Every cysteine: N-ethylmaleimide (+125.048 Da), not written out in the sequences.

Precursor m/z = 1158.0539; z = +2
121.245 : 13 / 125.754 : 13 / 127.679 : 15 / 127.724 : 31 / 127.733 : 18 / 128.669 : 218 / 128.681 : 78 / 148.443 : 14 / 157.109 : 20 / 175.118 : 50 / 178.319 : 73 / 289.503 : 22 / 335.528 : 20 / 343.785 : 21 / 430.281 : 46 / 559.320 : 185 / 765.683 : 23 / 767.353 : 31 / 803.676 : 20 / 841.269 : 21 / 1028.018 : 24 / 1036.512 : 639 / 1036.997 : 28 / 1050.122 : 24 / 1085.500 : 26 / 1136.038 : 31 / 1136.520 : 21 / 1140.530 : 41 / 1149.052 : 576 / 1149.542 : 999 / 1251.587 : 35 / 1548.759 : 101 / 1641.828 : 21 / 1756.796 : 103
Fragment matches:
mz,ion
175.118,y1
430.281,y4
559.320,y5
1251.587,y11
1548.759,y14
1036.512,y18 2+
767.353,b6
1756.796,b15
157.109,y1-H2O
1028.018,y18-NH3 2+
1085.500,y19-NH3 2+
1149.052,precursor-H2O 2+
1149.542,precursor-NH3 2+
Proposed peptide: QDYFGRPLSFTSNQDEAIAR
Estimated confidence: probable, 90%
Modified residues: none | Chemical formula: C101H151N29O34 | Error: -2.0 ppm | Cleavage: one end was not made by the enzyme | Stretches of unproven order: Q1-D2, Y3-R6, P7-S9, F10-D15, A17-A19

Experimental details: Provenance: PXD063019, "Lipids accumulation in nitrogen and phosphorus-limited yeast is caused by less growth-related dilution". Species in the dataset: Yarrowia lipolytica and Rhodotorula toruloides. Conditions of this sample: strain: IFO0880; material: cells; method: label-free data-dependent acquisition, Orbitrap Fusion Lumos. The proteins underwent trypsin digestion. MS/MS fragmentation: HCD.